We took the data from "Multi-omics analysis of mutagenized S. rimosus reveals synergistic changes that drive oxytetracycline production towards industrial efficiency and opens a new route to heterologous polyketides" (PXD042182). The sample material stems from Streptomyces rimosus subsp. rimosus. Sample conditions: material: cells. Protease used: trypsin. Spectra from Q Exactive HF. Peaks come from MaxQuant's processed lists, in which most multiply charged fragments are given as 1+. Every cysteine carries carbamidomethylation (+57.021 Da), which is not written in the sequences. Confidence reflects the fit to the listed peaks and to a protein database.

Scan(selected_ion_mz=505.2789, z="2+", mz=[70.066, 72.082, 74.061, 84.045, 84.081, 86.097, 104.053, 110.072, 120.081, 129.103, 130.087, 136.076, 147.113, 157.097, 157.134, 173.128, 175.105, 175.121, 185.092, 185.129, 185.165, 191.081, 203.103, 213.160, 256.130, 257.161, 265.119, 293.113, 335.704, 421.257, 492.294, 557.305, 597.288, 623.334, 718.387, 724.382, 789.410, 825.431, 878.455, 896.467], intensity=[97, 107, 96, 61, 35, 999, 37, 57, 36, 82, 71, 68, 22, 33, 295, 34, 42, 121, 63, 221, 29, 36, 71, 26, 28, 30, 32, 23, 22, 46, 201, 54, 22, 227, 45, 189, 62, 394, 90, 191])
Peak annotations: 86.097 is imm(L/I), 825.431 is y7, 157.134 is a2, 623.334 is y5, 185.129 is b2, 492.294 is y4, 896.467 is y8, 724.382 is y6, 175.121 is y1, 72.082 is imm(V), 74.061 is imm(T), 878.455 is y8-H2O, 203.103 is TT internal, 185.092 is TT-H2O internal, 421.257 is y3, 104.053 is imm(M), 120.081 is imm(F), 257.161 is y2-NH3
Best candidate: IATTMAFVR
P(correct): 99%
PTMs: none
Chemical formula: C45H76N12O12S
Theoretical neutral mass: 1008.5426 Da
Share of listed intensity explained: 78%